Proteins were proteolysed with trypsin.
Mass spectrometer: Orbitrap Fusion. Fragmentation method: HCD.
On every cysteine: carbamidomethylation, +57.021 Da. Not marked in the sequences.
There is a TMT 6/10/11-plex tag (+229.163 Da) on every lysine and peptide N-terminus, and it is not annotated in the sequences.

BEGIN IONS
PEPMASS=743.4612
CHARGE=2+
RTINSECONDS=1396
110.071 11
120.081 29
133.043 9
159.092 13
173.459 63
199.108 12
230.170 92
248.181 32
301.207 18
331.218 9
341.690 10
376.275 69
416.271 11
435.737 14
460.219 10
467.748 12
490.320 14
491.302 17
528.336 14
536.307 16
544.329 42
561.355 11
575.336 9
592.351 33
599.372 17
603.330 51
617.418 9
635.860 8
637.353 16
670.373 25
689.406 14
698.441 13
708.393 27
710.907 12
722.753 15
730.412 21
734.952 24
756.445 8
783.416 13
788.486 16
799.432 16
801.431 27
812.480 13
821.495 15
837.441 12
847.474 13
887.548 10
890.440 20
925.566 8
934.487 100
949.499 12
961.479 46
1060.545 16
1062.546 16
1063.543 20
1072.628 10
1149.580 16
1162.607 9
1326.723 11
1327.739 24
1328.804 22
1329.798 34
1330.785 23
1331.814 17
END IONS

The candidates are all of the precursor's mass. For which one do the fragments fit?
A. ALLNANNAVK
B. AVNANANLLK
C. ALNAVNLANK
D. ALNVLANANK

ALNAVNLANK, candidate C. Count the b and y ions that match: 3 for A, 2 for B, 12 for C and 7 for D.

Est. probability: 0.99
Matched peaks:
230.17,cleaved tag
301.21,b1
376.28,y1
490.32,y2
528.34,b3
544.33,y3-17
561.36,y3
599.37,b4
698.44,b5
734.95,p-17(2+)
788.49,y5
812.48,b6
887.55,y6
925.57,b7
1072.63,y8